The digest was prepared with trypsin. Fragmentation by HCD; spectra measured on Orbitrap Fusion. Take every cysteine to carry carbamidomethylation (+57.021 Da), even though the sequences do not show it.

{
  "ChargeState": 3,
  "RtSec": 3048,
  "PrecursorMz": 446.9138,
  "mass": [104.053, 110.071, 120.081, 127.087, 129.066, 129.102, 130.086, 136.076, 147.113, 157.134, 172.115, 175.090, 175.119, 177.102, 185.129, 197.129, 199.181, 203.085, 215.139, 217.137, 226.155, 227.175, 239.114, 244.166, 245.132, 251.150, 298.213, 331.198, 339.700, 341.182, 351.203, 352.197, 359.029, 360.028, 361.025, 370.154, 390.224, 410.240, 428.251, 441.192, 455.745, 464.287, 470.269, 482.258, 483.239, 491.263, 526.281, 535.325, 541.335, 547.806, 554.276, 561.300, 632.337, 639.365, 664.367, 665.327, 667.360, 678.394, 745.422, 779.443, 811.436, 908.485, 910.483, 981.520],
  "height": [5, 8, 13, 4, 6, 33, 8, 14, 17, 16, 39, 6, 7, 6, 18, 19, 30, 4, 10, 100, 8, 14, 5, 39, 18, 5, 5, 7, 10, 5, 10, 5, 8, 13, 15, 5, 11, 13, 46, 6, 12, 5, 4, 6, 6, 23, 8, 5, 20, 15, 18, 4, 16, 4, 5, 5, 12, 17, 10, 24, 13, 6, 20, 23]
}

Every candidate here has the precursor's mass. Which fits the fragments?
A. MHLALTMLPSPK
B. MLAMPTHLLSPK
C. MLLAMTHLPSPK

Best fit: C

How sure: very strong, 99%
Identified fragments: y1 = 147.113, y2 = 244.166, y3 = 331.198, y4 = 428.251, y5 = 541.335, y6 = 678.394, y6++ = 339.700, y7 = 779.443, y7++ = 390.224, y8 = 910.483, y8++ = 455.745, y9 = 981.520, y9++ = 491.263, y10++ = 547.806, b2 = 245.132, y1-H2O = 129.102, y1-NH3 = 130.086, y2-H2O = 226.155, y4-H2O = 410.240, y9-H2O++ = 482.258, a2 = 217.137, internal LA-CO = 157.134, internal AM-CO = 175.090, internal LA = 185.129, internal LL-CO = 199.181, internal AM = 203.085, internal LL = 227.175, internal TH = 239.114, internal HL = 251.150, internal LLA = 298.213, internal THL = 352.197, internal MTH = 370.154, internal AMTH = 441.192, internal MTHL = 483.239, imm. M = 104.053, imm. H = 110.071
Further peaks fit a co-eluting peptide: EIGTKFEALGFK (3+), giving y3 = 351.203, y4 = 464.287, y5 = 535.325, y6 = 664.367, y7 = 811.436